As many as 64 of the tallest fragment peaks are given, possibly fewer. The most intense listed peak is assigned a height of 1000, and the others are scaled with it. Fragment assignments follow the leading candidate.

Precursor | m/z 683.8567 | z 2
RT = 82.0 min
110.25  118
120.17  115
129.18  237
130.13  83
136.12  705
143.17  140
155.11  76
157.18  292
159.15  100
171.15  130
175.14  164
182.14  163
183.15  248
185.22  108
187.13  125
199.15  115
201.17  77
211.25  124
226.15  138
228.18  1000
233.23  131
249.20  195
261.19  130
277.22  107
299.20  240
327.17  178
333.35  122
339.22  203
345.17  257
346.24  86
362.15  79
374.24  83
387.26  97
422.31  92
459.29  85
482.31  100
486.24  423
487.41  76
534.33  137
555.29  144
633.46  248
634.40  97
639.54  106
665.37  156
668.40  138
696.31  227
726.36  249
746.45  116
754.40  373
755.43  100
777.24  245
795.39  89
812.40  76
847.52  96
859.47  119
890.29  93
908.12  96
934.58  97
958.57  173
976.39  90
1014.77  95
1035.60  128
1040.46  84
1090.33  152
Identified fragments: 129.18 -> a2+, 136.12 -> immonium Y, 157.18 -> b2+, 182.14 -> y1+, 228.18 -> b3+, 299.20 -> a4+, 327.17 -> b4+ or y2-H2O+, 345.17 -> y2+, 534.33 -> b6-H2O+, 555.29 -> y4+, 665.37 -> b7+, 795.39 -> b8-NH3+, 812.40 -> b8+, 1040.46 -> y8+
Top candidate: GVAVPQIM[+15.9949]PLYY 99%
Modified residues: oxidation on M8; Mass error: -1.0 ppm; Share of listed intensity explained: 35%; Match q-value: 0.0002

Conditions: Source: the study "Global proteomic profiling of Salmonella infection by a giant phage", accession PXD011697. In terms of species, the sample is from Salmonella phage SPN3US. Recorded for this sample: material: cells; medium: M9CA medium with glucose. The proteins had been digested by trypsin. Note that the instrument was Orbitrap Fusion Lumos. Low-resolution MS/MS; allow 0.5 m/z on fragment masses.